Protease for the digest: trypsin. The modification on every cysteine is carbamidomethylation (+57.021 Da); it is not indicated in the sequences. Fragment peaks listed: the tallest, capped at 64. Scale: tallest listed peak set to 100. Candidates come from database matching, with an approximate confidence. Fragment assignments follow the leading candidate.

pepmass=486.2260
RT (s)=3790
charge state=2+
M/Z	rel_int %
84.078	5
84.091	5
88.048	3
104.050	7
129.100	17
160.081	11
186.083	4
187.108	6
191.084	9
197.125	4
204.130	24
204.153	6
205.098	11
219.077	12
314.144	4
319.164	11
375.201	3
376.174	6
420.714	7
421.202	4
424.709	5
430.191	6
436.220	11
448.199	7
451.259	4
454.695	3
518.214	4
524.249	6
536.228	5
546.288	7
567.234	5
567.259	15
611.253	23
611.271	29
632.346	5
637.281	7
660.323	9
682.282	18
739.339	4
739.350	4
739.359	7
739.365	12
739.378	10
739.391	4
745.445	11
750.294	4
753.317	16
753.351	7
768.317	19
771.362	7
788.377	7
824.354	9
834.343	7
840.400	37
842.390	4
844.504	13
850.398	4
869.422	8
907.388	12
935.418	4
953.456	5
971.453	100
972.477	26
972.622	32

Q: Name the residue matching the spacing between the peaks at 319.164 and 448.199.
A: The residue matching the gap of 129.035 is glutamate (E), residue mass 129.043.

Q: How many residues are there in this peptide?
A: Peptide length = 8 residues.

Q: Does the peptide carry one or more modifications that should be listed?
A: Negative.

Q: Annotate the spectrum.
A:
m/z 204.130: y(2) +GK
m/z 319.164: y(3) +D
m/z 448.199: y(4) +E
m/z 611.271: y(5) +Y
m/z 739.359: y(6) +K
m/z 840.400: y(7) +T
m/z 420.714: y(7)++
m/z 524.249: b(4)
m/z 768.317: b(6) +ED
m/z 129.100: y(1)-H2O
m/z 187.108: y(2)-NH3
m/z 430.191: y(4)-H2O
m/z 750.294: b(6)-H2O
m/z 205.098: a(2)
m/z 421.202: internal-KYE
m/z 536.228: internal-KYED
m/z 104.050: imm. M

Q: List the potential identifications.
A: MTKYEDGK
ID confidence: 99%